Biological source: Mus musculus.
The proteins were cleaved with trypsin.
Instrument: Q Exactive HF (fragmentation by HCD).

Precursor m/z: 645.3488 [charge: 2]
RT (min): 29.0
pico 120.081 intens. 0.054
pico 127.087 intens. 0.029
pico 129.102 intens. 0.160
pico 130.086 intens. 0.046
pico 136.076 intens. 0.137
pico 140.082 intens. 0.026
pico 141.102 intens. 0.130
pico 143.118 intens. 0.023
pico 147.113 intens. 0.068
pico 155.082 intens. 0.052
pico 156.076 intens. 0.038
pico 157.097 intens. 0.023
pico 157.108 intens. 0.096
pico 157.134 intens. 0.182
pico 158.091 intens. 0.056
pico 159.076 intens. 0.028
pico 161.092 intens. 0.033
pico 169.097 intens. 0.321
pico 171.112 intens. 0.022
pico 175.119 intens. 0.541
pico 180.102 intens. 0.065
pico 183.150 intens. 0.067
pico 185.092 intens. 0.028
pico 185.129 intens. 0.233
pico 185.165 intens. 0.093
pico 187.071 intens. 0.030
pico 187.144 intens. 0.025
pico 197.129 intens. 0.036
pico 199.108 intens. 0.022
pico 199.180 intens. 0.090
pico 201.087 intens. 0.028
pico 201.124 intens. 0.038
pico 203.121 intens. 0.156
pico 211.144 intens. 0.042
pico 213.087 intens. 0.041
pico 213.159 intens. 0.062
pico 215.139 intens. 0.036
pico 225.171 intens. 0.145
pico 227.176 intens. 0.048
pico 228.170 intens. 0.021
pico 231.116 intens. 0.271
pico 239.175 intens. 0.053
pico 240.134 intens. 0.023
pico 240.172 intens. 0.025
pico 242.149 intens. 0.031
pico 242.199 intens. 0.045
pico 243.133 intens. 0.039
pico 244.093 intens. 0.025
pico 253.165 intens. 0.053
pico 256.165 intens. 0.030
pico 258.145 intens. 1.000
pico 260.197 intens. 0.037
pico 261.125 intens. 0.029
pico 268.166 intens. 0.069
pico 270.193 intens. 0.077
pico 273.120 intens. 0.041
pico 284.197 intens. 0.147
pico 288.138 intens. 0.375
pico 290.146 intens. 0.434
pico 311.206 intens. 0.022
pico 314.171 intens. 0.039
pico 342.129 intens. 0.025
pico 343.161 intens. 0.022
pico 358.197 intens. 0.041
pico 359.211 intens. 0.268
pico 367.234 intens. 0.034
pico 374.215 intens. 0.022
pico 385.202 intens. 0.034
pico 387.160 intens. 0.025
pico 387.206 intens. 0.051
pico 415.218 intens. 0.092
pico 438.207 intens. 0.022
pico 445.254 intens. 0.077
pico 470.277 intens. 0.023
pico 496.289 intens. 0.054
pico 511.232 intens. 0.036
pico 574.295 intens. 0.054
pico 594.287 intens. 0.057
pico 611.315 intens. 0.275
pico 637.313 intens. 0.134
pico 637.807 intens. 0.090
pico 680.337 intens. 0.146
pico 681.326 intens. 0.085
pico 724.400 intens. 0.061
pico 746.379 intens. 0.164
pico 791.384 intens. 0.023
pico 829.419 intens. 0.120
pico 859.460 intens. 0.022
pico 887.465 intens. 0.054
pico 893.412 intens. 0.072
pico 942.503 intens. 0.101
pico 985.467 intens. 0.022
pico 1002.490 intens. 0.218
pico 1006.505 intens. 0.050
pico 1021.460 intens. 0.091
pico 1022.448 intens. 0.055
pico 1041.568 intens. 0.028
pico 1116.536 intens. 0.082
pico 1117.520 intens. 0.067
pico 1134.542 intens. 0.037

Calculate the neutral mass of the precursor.
The calculation (m/z − 1.00728) × 2 returns 1288.683 Da.

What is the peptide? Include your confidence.
ALVLM[Oxidation]TAEAAQR (confidence 99%)

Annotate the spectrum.
y(1) 175.12
y(3) 374.22
y(4) 445.25
y(5) 574.30
y(7) 746.38
y(8) 893.41
y(9) 1006.51
b(2) 185.13
b(3) 284.20
y(1)-H2O 157.11
y(1)-NH3 158.09
y(8)-CH4SO 829.42
y(8)-H2O++ 438.21
y(9)-CH4SO 942.50
y(10)-CH4SO 1041.57
a(2) 157.13

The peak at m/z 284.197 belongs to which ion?
Ion b(3) is the peak at m/z 284.197: the first 3 residues (ALV), charge 1+.